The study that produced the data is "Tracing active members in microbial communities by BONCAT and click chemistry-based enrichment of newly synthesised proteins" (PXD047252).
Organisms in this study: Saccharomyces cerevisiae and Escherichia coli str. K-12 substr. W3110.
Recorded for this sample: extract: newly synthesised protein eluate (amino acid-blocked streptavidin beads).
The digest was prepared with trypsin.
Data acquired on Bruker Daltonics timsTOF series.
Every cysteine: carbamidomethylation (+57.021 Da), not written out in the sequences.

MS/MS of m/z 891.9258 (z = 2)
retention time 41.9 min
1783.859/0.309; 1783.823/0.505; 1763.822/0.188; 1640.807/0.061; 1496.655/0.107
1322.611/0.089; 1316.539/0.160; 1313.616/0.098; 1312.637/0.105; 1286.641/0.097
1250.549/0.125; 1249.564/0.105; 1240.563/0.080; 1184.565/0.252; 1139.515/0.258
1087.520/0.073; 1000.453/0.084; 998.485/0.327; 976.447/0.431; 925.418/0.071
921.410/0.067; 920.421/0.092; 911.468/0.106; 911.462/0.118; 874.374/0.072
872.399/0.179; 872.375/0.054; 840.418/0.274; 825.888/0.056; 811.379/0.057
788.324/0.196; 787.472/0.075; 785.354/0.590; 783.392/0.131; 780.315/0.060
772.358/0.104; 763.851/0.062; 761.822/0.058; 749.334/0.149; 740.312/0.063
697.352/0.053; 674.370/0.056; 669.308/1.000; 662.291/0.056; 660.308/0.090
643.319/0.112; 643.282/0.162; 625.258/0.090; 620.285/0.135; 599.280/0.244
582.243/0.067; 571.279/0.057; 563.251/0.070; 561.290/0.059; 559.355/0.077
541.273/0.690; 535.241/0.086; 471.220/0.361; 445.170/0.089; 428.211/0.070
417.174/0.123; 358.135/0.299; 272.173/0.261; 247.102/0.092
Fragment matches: [(272.173, "y2 +PR"), (541.273, "y5 +PGD"), (783.392, "y7 +IE"), (840.418, "y8 +G"), (911.462, "y9 +A"), (998.485, "y10 +S"), (1184.565, "y11 +W"), (1312.637, "y12 +Q"), (358.135, "b3 +[+43.0058]-ADQ"), (471.220, "b4 +I"), (599.280, "b5 +Q"), (785.354, "b6 +W"), (872.399, "b7 +S"), (1000.453, "b9 +AG"), (825.888, "y15-H2O++"), (582.243, "b5-NH3"), (925.418, "b8-H2O"), (1322.611, "b12-NH3")]
Sequence: [+43.0058]-ADQIQWSAGIEPGDPR
Certainty: 90%
Modified residues: carbamylation on the N-terminus | Molecular formula: C76H115N23O27 | Monoisotopic mass: 1781.8333 Da | Protein: Isocitrate lyase (aceA, P0A9G6) | Location: 131-146 | Order not shown by the fragments: A1-Q3, I10-E11, P12-D14, P15-R16